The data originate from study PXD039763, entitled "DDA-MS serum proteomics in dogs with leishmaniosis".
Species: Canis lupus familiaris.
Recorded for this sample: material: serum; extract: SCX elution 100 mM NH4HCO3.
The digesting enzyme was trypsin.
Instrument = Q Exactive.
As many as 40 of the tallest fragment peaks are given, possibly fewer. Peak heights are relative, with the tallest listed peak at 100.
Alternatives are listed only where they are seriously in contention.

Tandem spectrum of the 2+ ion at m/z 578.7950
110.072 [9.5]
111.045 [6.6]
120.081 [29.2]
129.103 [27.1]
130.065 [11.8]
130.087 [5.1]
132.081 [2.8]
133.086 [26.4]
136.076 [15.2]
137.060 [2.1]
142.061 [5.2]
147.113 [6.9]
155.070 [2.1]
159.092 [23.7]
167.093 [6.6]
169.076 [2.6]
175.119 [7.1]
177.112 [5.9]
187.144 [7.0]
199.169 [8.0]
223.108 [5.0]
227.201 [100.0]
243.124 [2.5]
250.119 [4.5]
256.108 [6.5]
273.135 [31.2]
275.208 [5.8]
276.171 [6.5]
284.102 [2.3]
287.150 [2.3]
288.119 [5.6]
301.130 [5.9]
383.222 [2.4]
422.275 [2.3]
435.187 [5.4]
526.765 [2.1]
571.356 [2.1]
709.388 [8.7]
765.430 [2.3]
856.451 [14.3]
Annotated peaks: y1+ 147.113, y2+ 275.208, y3+ 422.275, y6+ 709.388, y7+ 856.451, b2+ 301.130, y1-H2O+ 129.103, y1-NH3+ 130.087, b2-NH3+ 284.102, a2+ 273.135, internal SEA 288.119, internal FSEA 435.187, imm(F) 120.081, imm(W) 159.092
Best candidate: NWFSEAFKK [0.99]
Modifications: none
Chemical formula: C56H77N13O14
Precursor mass error: +3.6 ppm
Bond coverage: 5 of 8
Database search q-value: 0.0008
Protein match: Apolipoprotein C-I (APOC1, P56595)
Residues: 70-78
Measured neutral mass: 1155.575 Da